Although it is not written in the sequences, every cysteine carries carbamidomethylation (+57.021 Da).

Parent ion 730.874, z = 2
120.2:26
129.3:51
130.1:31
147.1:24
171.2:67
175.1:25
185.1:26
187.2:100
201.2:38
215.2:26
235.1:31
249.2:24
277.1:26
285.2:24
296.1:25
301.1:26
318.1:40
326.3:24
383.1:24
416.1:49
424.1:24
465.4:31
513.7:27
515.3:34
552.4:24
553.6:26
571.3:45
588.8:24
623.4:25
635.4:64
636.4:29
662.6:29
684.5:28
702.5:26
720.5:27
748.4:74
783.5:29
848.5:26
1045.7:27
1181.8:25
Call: VVDDNAVIGIM[+15.9949]NGK
Chance of being right: 90%
Elemental formula: C61H105N17O22S
Monoisotopic mass: 1459.7341 Da
Intensity explained: 36%
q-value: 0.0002
From protein: DUF4334 domain-containing protein (MSMEG_6352, A0R5X9)
Residues: 124-137
Taxon: Mycolicibacterium smegmatis
Observed mass: 1459.733 Da
What each peak is: 147.1 [y1]; 318.1 [y3]; 465.4 [y4]; 635.4 [y6]; 748.4 [y7]; 424.1 [y8²⁺]; 129.3 [y1-H2O]; 301.1 [y3-NH3]; 296.1 [b3-H2O]; 171.2 [a2]; 515.3 [a5]; 636.4 [y6 isotope]

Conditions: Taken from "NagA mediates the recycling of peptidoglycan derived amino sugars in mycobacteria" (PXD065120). Biological source: Mycolicibacterium smegmatis. The sample: material: whole cells; medium: Middlebrook 7H9; time: mid-exponential phase (OD600 0.8); genotype: wild type. The proteins had been digested by trypsin. Spectrometer: Orbitrap Fusion. Low-resolution MS/MS; allow 0.5 m/z on fragment masses.